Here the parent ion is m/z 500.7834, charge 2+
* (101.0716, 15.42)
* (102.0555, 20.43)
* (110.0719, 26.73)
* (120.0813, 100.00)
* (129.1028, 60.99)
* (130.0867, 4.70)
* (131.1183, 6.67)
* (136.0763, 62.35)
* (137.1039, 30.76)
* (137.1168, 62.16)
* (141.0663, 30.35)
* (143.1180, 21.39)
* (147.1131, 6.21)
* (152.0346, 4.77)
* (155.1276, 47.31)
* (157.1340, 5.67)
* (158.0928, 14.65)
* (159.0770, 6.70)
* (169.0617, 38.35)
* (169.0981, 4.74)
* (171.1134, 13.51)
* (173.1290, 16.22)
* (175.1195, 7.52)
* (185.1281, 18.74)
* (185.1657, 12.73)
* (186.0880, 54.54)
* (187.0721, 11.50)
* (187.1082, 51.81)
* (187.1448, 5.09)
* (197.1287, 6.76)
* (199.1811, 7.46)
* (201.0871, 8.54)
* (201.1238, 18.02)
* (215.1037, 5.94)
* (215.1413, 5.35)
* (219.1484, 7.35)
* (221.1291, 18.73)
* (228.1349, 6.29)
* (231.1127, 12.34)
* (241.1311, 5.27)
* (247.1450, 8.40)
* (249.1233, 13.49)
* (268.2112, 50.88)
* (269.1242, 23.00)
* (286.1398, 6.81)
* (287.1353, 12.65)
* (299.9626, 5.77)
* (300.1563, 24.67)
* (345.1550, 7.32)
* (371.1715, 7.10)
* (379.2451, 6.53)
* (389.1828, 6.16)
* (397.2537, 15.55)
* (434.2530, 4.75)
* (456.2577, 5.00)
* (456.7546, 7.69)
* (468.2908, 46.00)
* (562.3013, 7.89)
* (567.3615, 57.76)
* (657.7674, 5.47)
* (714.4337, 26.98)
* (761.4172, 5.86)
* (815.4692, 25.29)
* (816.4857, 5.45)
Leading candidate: ANTFVAELK[Label:13C(6)15N(2)]
Estimated confidence: 99%
Molecular formula: C39[13C]6H73N9[15N]2O14
Monoisotopic mass: 999.5480 Da
Precursor mass error: +4.2 ppm
Cleavages seen: 7 of 8
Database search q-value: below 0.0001
Source protein: Malate dehydrogenase, mitochondrial (MDH2, P40926)
Fragment matches: immonium F 120.0813, y(1)-H2O 137.1168, y(5) 567.3615, b(2) 186.0880, y(2) 268.2112, y(1) 155.1276, y(4) 468.2908, b(2)-NH3 169.0617, y(6) 714.4337, y(7) 815.4692, internal VAE 300.1563, b(3)-H2O 269.1242, internal VA-CO 143.1180, immonium E 102.0555, internal TF-CO 221.1291, y(3) 397.2537, a(2) 158.0928, internal VA 171.1134, internal TF 249.1233, b(3) 287.1353, internal TF-H2O 231.1127, internal AE 201.0871, internal FV 247.1450, y(8)-NH3++ 456.7546, internal FV-CO 219.1484, y(3)-H2O 379.2451, y(8)-H2O++ 456.2577

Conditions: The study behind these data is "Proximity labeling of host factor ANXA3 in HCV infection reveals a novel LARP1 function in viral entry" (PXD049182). Experimental condition: organism: Homo sapiens; hepatitis C virus; strain: Huh7.5; material: cell lysate streptavidin pull-down; extract: biotinylated proteins, streptavidin enrichment, in-gel trypsin digest. The protease here was trypsin. Acquisition: HCD on Q Exactive.